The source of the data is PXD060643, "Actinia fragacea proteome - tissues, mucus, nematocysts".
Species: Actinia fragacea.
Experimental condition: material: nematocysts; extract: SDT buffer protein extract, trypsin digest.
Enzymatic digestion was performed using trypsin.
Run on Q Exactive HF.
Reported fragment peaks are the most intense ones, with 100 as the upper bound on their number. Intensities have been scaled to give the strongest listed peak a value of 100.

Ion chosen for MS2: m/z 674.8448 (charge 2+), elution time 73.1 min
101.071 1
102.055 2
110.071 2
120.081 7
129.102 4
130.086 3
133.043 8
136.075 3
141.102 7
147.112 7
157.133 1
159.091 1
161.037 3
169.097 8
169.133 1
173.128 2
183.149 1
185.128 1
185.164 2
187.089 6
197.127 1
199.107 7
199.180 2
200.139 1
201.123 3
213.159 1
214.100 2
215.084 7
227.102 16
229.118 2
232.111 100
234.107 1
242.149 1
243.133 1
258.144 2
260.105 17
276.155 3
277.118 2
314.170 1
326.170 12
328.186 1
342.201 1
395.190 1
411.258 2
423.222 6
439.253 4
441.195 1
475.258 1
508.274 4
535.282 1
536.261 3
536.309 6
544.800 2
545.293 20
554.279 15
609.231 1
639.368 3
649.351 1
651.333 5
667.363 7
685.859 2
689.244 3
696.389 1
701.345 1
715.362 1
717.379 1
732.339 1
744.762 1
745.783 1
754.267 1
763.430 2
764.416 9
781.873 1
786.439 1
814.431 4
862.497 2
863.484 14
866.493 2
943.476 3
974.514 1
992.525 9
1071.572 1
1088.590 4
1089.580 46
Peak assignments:
102.055 → imm. E
120.081 → imm. F
129.102 → y1-H2O
130.086 → y1-NH3
133.043 → a1
147.112 → y1
169.133 → internal VP-CO
185.164 → internal VL-CO
197.127 → internal VP
199.107 → internal PE-CO
201.123 → internal EV-CO
213.159 → internal VL
227.102 → internal PE
229.118 → internal EV
232.111 → a2
258.144 → y2-H2O
260.105 → b2
276.155 → y2
277.118 → internal FQ(+0.98)
326.170 → y5 2+
328.186 → internal VLD
342.201 → internal EVL
423.222 → y3
439.253 → internal PEVL
536.309 → y4
545.293 → y9 2+
554.279 → internal PEVLD
651.333 → y5
667.363 → internal PEVLDI
764.416 → y6
863.484 → y7
974.514 → y8-H2O
992.525 → y8
1071.572 → y9-H2O
1089.580 → y9
Top hit: C(+57.02)VPEVLDIFQ(+0.98)K [very high]
Modifications: carbamidomethylation on C1 and deamidation on Q10
Formula: C61H97N13O19S
Error: +0.5 ppm
Bonds covered: 9 of 10
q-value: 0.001
Neutral mass: 1347.675 Da
Residues whose order the peaks leave open: C1-V2